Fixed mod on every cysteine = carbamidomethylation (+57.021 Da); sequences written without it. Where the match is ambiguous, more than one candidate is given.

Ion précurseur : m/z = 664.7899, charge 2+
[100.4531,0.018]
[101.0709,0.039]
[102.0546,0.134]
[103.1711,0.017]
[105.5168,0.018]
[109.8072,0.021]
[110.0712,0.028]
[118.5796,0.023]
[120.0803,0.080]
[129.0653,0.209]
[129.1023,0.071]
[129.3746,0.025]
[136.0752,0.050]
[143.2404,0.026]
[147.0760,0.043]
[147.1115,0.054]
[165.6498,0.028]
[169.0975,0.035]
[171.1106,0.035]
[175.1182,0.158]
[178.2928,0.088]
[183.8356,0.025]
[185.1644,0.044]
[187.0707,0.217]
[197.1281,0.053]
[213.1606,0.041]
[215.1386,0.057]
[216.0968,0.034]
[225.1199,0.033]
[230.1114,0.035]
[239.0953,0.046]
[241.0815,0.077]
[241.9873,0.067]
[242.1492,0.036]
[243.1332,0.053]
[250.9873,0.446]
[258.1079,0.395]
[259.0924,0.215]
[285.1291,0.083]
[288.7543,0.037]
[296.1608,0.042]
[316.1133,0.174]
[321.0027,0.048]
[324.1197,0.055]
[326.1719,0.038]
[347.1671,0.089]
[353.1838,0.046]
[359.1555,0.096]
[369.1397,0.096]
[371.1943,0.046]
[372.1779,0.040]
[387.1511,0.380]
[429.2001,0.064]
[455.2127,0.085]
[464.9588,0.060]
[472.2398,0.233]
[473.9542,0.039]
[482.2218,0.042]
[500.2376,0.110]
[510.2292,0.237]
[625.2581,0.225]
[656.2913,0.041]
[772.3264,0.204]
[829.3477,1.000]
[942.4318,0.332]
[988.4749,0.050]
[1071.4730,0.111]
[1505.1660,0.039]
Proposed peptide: AGEELGFDYGDR
Match probability: 50%
Other contenders: AGEEIGFDYGDR [50%]
Measured neutral mass: 1327.565 Da
Annotated peaks (best match):
175.12 → y1
347.17 → y3
510.23 → y4
625.26 → y5
772.33 → y6
829.35 → y7
942.43 → y8
1071.47 → y9
129.07 → b2
258.11 → b3
387.15 → b4
500.24 → b5
369.14 → b4-H2O
482.22 → b5-H2O
101.07 → a2
230.11 → a3
359.16 → a4
472.24 → a5
187.07 → int GE
215.14 → int EL-CO
241.08 → int EE-H2O
243.13 → int EL
259.09 → int EE
316.11 → int GEE
372.18 → int EEL
429.20 → int GEEL
102.05 → Imm-E
120.08 → Imm-F
136.08 → Imm-Y

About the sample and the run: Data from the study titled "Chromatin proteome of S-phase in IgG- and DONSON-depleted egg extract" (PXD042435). The sample material stems from Xenopus laevis. Conditions of this sample: material: egg extract replicating chromatin; fraction: band 05. Proteolysis: trypsin. The spectra were recorded on Orbitrap Fusion Lumos.